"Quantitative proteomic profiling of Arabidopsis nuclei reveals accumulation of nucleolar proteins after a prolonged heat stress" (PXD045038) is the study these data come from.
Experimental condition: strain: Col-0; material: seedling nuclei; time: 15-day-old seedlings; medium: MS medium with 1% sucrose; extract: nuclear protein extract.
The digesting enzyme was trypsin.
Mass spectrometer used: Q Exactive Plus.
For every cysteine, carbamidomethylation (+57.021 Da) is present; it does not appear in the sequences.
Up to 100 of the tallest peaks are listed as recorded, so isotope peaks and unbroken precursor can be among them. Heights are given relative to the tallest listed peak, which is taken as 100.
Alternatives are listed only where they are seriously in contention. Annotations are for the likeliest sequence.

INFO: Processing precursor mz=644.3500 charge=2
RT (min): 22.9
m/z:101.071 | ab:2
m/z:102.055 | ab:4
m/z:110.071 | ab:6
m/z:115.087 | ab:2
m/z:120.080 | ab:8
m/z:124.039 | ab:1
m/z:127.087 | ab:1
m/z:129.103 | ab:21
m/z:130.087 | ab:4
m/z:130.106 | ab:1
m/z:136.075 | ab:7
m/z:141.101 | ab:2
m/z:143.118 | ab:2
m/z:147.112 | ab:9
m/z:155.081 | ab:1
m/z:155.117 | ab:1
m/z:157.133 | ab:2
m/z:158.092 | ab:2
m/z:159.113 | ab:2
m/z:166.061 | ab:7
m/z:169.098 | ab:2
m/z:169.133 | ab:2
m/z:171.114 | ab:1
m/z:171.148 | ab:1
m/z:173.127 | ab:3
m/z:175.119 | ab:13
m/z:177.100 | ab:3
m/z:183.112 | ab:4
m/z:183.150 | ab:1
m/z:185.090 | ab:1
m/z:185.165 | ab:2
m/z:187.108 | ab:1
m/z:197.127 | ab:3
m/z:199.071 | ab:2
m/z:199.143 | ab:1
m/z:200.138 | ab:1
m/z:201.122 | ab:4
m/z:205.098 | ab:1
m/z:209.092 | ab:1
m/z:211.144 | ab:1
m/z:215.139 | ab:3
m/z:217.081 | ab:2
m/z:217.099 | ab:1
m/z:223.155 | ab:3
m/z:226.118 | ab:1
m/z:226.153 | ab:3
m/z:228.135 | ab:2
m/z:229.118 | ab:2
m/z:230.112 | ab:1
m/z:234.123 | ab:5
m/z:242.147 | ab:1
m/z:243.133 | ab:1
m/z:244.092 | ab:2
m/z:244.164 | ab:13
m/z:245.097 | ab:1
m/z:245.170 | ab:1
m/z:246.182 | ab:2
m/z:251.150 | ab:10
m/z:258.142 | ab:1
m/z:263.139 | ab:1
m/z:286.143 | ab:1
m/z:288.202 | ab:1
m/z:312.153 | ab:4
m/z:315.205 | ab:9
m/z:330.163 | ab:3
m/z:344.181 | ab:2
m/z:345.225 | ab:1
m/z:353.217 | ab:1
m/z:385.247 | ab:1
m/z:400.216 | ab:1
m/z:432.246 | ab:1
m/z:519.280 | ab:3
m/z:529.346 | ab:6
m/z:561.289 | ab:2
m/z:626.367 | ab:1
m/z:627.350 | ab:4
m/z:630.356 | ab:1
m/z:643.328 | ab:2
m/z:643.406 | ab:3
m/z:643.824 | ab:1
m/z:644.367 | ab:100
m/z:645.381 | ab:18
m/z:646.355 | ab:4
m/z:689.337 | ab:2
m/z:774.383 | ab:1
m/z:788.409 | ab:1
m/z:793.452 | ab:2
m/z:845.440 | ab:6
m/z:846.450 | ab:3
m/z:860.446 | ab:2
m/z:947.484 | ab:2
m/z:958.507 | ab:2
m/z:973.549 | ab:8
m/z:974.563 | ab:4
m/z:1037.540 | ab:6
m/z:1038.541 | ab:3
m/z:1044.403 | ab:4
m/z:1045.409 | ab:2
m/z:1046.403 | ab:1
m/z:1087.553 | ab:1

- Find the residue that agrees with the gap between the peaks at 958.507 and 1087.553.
  A difference of 129.046 is observed; it matches glutamate (E), residue mass 129.043.

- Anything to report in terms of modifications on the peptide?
  None.

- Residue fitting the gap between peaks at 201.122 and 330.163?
  For a gap of 129.041, the match is glutamate (E), with residue mass 129.043.

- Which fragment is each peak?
  m/z 101.071: Q immonium
m/z 102.055: E immonium
m/z 129.103: y1-H2O
m/z 130.087: y1-NH3
m/z 130.106: y1-H2O M+1
m/z 147.112: y1
m/z 173.127: a2
m/z 183.112: b2-H2O
m/z 201.122: b2
m/z 246.182: y2
m/z 312.153: b3-H2O
m/z 330.163: b3
m/z 344.181: y3-NH3
m/z 432.246: y4
m/z 561.289: y5
m/z 689.337: y6
m/z 788.409: y7
m/z 845.440: y8
m/z 846.450: y8 M+1
m/z 958.507: y9
m/z 1087.553: y10

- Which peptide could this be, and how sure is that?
  1. LSEIGVQEADVK | fairly high, 90%

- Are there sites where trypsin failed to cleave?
  Missed sites: 0.

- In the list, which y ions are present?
  y1, y2, y4, y5, y6, y7, y8, y9 and y10.

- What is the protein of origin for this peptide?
  Monodehydroascorbate reductase 3 (MDAR3, Q9SR59), residues 130 to 141; number of other genes with the same peptide: 1.